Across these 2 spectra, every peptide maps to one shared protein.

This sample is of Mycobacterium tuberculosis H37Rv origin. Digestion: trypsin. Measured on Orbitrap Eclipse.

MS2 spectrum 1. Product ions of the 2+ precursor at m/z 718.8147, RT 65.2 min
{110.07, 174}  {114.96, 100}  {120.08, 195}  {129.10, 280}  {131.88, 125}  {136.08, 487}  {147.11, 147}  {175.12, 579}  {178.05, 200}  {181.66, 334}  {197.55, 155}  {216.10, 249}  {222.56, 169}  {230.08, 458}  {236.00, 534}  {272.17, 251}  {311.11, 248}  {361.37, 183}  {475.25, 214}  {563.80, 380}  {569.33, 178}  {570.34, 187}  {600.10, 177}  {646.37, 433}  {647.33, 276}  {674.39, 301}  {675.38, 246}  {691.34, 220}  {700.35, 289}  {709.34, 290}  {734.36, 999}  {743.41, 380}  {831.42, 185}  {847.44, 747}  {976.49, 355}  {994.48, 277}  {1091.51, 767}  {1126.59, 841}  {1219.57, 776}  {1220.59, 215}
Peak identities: 734.36 = y6, 1219.57 = y11, 1091.51 = y9, 847.44 = y7, 175.12 = y1, 976.49 = y8, 647.33 = y5, 475.25 = y3
Assignment: GC(+57.02)GADELSTAWNR
Confidence: 0.99
Alternative assignments: none

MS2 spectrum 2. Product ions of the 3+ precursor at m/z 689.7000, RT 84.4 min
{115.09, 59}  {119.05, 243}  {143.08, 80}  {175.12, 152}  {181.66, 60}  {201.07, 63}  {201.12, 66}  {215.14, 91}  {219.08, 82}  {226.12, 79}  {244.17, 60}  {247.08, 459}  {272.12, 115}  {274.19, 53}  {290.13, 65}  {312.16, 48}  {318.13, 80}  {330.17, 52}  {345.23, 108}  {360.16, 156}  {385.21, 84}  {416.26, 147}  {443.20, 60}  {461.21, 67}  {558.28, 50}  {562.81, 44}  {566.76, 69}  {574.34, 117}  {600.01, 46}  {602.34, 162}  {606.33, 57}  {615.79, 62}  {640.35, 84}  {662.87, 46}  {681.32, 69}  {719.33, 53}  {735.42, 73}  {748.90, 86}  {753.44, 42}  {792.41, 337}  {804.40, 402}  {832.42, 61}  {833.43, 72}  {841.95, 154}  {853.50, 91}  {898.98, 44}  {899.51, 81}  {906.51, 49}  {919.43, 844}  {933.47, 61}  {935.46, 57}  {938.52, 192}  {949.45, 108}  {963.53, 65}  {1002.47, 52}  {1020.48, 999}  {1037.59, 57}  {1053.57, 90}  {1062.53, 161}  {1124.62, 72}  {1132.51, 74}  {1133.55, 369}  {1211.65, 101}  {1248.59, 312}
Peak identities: 792.41 = y15^2+, 938.52 = y8, 841.95 = y16^2+, 175.12 = y1, 272.12 = b3, 1211.65 = y11, 748.90 = y14^2+, 640.35 = y5, 385.21 = b4, 143.08 = b2, 1124.62 = y10, 115.09 = a2, 606.33 = y11^2+, 1037.59 = y9, 662.87 = y12^2+, 562.81 = y10^2+
Assignment: AAELVSGDLSSVGLQHQLSR
Confidence: 0.99
Alternative assignments: none
Another precursor seems to contribute: MDLTDDSWAAVR/2 at m/z 690.32, with 247.08 = b2, 274.19 = y2, 345.23 = y3, 360.16 = b3, 416.26 = y4, 461.21 = b4, 602.34 = y5, 804.40 = y7, 919.43 = y8, 1020.48 = y9, 1248.59 = y11

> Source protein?
Probable cation-transporting ATPase I (ctpH, P96271).